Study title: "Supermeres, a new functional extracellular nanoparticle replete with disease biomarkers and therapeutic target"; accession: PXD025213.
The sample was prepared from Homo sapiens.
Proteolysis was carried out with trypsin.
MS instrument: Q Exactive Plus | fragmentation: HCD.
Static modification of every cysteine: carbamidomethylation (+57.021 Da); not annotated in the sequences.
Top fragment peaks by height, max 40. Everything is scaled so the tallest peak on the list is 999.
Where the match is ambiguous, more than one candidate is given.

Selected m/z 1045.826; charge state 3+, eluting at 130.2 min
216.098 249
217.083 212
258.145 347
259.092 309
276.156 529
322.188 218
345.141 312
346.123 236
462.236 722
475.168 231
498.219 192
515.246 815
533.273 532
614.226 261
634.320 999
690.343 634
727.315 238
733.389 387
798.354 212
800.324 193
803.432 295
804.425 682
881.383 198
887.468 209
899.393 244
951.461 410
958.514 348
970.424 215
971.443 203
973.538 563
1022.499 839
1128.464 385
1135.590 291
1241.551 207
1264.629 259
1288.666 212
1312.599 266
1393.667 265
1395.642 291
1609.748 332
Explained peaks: int TN (216.098) | int SE (217.083) | y2-18 (258.145) | int EE (259.092) | y2 (276.156) | int TNE (345.141) | int SEE (346.123) | y3 (462.236) | int SEEE (475.168) | b5-17 (498.219) | b5 (515.246) | y4 (533.273) | y5 (634.320) | int PEEEEL (727.315) | y6 (733.389) | y7 (804.425) | y8-64 (887.468) | y8 (951.461) | y9 (1022.499) | b10 (1128.464) | y10 (1135.590) | b11 (1241.551) | y11 (1264.629) | b12 (1312.599) | y12 (1393.667) | b13-18 (1395.642) | y14 (1609.748)
Putative IDs:
1. AVTNEPEEEELATLSEEEIAM[Oxidation]AVTAWEK (prob. 0.99)
Modified residues: oxidation on M21 | Chemical formula: C134H211N31O53S | Theoretical neutral mass: 3134.4489 Da | From protein: Methionine--tRNA ligase, cytoplasmic (MARS1, P56192) | Order not shown by the fragments: A1-E5, P6-E10, T13-L14, S15-E16, E27-K28